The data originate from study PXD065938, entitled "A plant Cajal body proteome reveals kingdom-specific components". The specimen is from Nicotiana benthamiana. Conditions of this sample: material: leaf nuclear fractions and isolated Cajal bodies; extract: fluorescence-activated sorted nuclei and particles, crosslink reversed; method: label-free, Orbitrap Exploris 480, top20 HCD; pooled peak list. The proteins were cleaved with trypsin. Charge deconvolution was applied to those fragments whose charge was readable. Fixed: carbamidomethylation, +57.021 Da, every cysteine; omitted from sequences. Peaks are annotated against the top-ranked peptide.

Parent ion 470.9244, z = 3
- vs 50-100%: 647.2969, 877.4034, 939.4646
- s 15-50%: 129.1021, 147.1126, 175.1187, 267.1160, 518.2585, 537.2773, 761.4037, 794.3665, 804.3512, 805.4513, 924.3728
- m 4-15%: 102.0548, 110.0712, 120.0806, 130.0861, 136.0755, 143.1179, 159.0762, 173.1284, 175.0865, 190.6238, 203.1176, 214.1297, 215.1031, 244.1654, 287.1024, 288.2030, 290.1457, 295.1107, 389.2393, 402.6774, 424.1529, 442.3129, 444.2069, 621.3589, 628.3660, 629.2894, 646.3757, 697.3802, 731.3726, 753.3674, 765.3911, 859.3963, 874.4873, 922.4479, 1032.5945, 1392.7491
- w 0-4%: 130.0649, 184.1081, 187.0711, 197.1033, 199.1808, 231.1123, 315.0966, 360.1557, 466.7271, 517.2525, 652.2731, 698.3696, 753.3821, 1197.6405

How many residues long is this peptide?
Its length is 12 residues.

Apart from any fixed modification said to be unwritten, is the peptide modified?
No, none to report.

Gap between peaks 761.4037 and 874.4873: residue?
That is a gap of 113.0836, so it matches leucine or isoleucine (L/I) (residue mass 113.0841).

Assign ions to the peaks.
immonium E	102.0548
y(1)-H2O	129.1021
y(1)-NH3	130.0861
y(1)	147.1126
b(2)-NH3	197.1033
b(2)	214.1297
y(3)	389.2393
b(5)	537.2773
y(5)-H2O	628.3660
y(5)	646.3757
y(6)	761.4037
b(7)	765.3911
y(7)	874.4873
b(8)-NH3	877.4034
y(10)	1197.6405

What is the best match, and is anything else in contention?
GRPPELDEKLEK
Estimated probability: 0.99

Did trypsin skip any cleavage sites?
Uncut after K9; total 1.

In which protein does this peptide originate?
RNA helicase (LOC104235264, A0A1U7XK12, Nicotiana sylvestris), residues 62 to 73; number of other genes with the same peptide: 1.

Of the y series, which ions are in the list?
y1, y3, y5, y6, y7 and y10.